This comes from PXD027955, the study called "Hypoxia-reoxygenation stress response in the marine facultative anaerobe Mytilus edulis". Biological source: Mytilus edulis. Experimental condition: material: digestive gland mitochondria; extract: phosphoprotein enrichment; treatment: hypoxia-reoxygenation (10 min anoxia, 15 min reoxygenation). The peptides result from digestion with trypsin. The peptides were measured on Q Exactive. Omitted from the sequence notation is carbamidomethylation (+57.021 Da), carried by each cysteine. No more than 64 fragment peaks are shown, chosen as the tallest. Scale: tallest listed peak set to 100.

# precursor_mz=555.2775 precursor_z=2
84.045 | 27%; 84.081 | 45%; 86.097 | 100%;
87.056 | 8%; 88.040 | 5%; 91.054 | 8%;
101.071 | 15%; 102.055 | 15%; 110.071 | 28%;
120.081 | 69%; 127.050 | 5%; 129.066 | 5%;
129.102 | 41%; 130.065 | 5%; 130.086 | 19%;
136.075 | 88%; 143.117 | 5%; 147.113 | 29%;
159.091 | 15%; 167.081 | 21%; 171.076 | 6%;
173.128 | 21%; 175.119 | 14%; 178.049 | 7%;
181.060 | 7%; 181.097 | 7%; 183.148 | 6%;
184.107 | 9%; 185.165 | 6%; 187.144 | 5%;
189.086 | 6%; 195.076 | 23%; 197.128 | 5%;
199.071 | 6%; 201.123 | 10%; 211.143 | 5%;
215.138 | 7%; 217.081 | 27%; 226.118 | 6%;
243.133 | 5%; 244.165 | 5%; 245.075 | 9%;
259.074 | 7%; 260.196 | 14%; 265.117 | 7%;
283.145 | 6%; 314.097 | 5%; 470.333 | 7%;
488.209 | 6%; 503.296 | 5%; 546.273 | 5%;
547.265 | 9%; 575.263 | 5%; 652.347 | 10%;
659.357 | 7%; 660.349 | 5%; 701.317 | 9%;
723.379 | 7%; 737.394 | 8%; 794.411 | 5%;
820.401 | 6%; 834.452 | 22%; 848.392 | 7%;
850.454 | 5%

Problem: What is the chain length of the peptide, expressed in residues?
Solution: 9 amino acid residues.

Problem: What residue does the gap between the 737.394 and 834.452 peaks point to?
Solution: With a residue mass of 97.053, proline (P) matches the gap of 97.058.

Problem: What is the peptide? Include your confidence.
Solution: QM(+15.99)PSFGWLK
Match confidence: 0.99

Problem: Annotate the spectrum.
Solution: 84.05: immonium Q-NH3; 84.08: immonium K-NH3; 86.10: immonium L/I; 101.07: a1; 120.08: immonium F; 129.10: y1-H2O; 130.09: y1-NH3; 147.11: y1; 159.09: immonium W; 259.07: b2-NH3; 260.20: y2; 503.30: y4; 546.27: prec-H2O^2; 575.26: internal PSFGW; 737.39: y6; 834.45: y7

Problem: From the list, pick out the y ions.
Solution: y1, y2, y4, y6 and y7.

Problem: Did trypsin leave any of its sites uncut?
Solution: It has none.

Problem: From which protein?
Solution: SLC44A2_4_5 (MEDL_48763, A0A8S3U6C4), residues 698 to 706 (other genes whose proteins hold it: 1).

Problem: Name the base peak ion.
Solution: It is immonium L/I at m/z 86.097: the immonium ion of leucine or isoleucine.